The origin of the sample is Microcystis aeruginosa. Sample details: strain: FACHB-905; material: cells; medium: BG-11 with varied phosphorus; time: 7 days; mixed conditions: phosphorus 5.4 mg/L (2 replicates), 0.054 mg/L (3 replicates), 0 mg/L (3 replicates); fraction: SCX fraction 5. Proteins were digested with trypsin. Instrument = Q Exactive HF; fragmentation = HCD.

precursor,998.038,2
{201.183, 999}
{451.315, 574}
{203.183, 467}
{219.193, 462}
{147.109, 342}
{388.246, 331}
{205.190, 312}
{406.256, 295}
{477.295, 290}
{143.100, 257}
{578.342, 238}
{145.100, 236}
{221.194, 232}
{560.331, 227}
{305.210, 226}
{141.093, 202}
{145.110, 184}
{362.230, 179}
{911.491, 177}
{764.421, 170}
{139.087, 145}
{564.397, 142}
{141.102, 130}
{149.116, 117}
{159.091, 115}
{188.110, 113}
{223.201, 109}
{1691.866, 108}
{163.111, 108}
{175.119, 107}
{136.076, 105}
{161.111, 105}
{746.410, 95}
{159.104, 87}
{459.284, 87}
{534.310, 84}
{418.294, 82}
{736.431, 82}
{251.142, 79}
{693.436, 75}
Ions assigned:
- 159.09: immonium W
- 305.21: whole tag
- 406.26: b1
- 451.32: y1
- 459.28: b2-H2O
- 477.30: b2
- 560.33: b3-H2O
- 564.40: y2
- 578.34: b3
- 693.44: y3
- 746.41: b4-H2O
- 764.42: b4
- 911.49: b5
Candidate: [+304.2054]-TATWFFEDELK[+304.2054] (99%)
Mods: an iTRAQ 8-plex tag on the N-terminus and an iTRAQ 8-plex tag on K11
Calculated mass: 1994.0611 Da
Matched intensity: 32%
Cleavages seen: 8 of 10
Species: Microcystis aeruginosa
Precursor neutral mass: 1994.061 Da
Order taken from the database: F6-D8